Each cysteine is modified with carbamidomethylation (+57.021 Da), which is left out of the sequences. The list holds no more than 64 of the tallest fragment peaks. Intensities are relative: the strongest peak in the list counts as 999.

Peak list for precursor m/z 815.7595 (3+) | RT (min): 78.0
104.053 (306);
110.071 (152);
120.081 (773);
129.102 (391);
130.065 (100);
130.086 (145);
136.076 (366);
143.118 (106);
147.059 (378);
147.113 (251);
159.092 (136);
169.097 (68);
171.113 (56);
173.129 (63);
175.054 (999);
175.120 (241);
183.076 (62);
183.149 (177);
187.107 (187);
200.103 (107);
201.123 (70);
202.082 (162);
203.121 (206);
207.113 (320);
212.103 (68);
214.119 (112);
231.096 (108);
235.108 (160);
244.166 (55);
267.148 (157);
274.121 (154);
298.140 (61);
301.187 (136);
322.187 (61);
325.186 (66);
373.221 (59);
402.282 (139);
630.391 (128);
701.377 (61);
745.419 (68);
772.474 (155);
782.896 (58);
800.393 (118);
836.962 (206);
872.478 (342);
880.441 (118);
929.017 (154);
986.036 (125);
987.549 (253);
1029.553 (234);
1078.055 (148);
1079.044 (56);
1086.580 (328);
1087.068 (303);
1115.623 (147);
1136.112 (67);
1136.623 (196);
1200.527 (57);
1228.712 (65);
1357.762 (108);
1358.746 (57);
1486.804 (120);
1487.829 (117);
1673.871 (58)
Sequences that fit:
* [Carbamyl]-MVNSNLASVEELKEIDVEVRK, 0.99
Chemical formula: C103H177N29O37S
Calculated mass: 2444.2581 Da
Bonds covered: 16 of 20
Protein's organism: Homo sapiens
Matched peaks:
| m/z | ion |
|---|---|
| 147.113 | y1 |
| 402.282 | y3 |
| 630.391 | y5 |
| 745.419 | y6 |
| 987.549 | y8 |
| 1115.623 | y9 |
| 1228.712 | y10 |
| 1357.762 | y11 |
| 1486.804 | y12 |
| 836.962 | y14(2+) |
| 872.478 | y15(2+) |
| 929.017 | y16(2+) |
| 986.036 | y17(2+) |
| 1029.553 | y18(2+) |
| 1086.580 | y19(2+) |
| 1136.112 | y20(2+) |
| 175.054 | b1 |
| 274.121 | b2 |
| 129.102 | y1-H2O |
| 130.086 | y1-NH3 |
| 1078.055 | y19-NH3(2+) |
| 1200.527 | b11-NH3 |
| 147.059 | a1 |
| 169.097 | int. SV-H2O |
| 187.107 | int. SV |
| 202.082 | int. NS |
| 214.119 | int. VN |
| 104.053 | imm(M) |

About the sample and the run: The sample derives from Homo sapiens. Recorded for this sample: material: liver tissue; method: LC-MS/MS, Q Exactive HF. Digestion: trypsin. Precursors were fragmented using HCD.